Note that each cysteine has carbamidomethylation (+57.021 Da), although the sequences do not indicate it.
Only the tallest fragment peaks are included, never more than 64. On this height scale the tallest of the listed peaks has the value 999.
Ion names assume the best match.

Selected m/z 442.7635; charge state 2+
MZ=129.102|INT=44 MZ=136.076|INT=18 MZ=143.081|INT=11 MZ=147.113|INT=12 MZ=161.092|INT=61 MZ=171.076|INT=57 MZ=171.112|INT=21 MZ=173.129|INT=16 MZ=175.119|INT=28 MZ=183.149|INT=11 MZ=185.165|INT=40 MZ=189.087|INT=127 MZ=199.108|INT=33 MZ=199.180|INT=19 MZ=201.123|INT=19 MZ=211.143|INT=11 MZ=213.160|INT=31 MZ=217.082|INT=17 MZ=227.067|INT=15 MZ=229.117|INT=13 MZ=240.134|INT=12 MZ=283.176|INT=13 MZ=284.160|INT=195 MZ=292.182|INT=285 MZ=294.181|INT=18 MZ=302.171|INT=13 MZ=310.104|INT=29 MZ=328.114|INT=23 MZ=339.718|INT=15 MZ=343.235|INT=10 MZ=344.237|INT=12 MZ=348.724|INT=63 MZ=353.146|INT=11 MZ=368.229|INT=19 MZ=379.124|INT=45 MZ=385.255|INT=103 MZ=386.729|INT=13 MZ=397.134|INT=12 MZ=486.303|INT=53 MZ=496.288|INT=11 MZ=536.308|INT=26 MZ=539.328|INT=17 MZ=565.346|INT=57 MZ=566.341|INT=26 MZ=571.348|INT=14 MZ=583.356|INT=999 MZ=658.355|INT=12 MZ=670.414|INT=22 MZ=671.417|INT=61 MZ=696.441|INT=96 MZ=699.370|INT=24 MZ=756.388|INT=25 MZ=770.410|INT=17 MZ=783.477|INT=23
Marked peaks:
m/z 583.356: y5
m/z 292.182: y5^2
m/z 284.160: b3-H2O
m/z 189.087: b2
m/z 385.255: y3
m/z 696.441: y6
m/z 348.724: y6^2
m/z 161.092: a2
m/z 565.346: y5-H2O
m/z 171.076: b2-H2O
m/z 486.303: y4
m/z 199.108: int PT
m/z 175.119: y1
m/z 783.477: y7
m/z 171.112: int PT-CO
m/z 201.123: int SL
m/z 368.229: y3-NH3
m/z 173.129: int SL-CO
m/z 339.718: y6-H2O^2
m/z 302.171: b3
m/z 283.176: y5-H2O^2
m/z 211.143: int LP
m/z 183.149: int LP-CO
Best match: TSLPTPLR - almost certain
PTMs: none
Chemical formula: C39H69N11O12
Calculated mass: 883.5127 Da
Error: -0.3 ppm
Share of listed intensity explained: 78%
Cleavages seen: 6 of 7
Precursor neutral mass: 883.512 Da

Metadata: The spectra were recorded with HCD fragmentation. Origin: chemical peptide synthesis.